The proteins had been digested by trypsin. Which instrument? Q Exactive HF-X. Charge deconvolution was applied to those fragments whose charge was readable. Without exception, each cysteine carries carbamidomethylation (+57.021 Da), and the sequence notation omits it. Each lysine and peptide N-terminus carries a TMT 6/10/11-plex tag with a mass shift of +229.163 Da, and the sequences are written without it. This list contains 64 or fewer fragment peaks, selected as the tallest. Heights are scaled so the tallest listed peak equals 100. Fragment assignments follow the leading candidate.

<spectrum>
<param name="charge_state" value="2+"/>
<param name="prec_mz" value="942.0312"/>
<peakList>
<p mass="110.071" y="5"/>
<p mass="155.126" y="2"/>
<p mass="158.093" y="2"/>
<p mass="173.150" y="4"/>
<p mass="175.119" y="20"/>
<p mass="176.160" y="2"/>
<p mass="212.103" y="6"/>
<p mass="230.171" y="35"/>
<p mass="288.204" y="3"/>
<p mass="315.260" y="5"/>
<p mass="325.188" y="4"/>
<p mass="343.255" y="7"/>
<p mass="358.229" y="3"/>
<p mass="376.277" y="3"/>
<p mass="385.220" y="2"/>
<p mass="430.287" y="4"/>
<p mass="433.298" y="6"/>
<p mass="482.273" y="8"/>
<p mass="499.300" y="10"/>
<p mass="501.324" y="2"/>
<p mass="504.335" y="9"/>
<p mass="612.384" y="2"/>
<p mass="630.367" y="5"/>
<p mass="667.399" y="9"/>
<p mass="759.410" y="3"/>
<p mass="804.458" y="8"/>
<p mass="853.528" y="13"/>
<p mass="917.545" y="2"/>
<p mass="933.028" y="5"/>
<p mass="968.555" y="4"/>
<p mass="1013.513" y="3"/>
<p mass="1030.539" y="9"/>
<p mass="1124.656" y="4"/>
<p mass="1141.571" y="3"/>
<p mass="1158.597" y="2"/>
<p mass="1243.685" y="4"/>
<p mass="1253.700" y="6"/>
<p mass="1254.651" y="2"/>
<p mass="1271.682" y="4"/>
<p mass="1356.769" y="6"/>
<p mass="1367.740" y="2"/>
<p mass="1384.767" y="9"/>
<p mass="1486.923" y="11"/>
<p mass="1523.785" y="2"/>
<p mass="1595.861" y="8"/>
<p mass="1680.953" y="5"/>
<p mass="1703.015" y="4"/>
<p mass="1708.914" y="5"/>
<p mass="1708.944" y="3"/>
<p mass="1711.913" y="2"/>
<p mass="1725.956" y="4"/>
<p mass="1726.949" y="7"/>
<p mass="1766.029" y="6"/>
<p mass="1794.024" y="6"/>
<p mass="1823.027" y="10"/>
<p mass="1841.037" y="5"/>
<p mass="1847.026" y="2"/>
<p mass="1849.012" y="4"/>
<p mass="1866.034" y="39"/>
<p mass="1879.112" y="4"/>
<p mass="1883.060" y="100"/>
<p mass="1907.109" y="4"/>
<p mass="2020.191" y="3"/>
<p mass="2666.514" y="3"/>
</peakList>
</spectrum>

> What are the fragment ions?
p	1883.060
tag ion	230.171
y1	175.119
y7	853.528
y4	499.300
b10	1384.767
b7	1030.539
b12	1595.861
y4-17	482.273
b1	343.255
a10	1356.769
y10	1253.700
b4	630.367
a1	315.260
a13	1680.953
p-18^2+	933.028
y9	1124.656
int. LPN	325.188
a9	1243.685
b2	430.287
b9	1271.682
y8	968.555
b5	759.410
y2	288.204
b7-17	1013.513
b8-17	1141.571
b13	1708.944
y13-17	1523.785
b8	1158.597
b3	501.324
y3-17	385.220
y1-17	158.093
y5	612.384
b9-17	1254.651
b10-17	1367.740

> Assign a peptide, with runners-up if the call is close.
LSAEERDQLLPNLR [very strong, 99%]

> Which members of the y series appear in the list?
y1, y2, y4, y5, y7, y8, y9 and y10.